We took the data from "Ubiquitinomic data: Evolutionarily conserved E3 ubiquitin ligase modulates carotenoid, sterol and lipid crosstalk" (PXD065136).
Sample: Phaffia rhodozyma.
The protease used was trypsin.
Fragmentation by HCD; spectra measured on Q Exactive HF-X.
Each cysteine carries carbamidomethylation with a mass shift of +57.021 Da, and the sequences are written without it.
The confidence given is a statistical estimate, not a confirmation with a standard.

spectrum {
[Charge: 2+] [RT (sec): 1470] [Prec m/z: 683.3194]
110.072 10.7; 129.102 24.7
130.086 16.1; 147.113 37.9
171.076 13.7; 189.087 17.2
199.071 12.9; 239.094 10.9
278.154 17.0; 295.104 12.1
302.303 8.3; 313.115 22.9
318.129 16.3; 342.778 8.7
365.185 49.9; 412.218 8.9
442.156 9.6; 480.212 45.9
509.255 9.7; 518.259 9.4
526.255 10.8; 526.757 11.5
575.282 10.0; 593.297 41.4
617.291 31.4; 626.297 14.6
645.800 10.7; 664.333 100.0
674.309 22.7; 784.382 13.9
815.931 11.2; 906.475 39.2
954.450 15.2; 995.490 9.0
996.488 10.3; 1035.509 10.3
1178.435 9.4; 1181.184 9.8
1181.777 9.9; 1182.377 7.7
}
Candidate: ESNEK(+114.04)ALDSMK - almost certain, 99%
Explained intensity: 65% | Cleavages seen: 9 of 10 | Source protein: Acyl-CoA N acyltransferase GNAT family (NAT10, A0A0F7SLD9) | Protein positions: 124-134 | Organism: Phaffia rhodozyma
Matched peaks:
ion	m/z
y_1-H2O+	129.102
y_1-NH3+	130.086
y_1+	147.113
a_2+	189.087
b_2-H2O+	199.071
y_2+	278.154
b_3-H2O+	313.115
y_3+	365.185
b_4-H2O+	442.156
y_4+	480.212
y_8-H2O++	509.255
y_8++	518.259
y_9++	575.282
y_5+	593.297
y_6+	664.333
p-H2O++	674.309
y_7+	906.475
y_8+	1035.509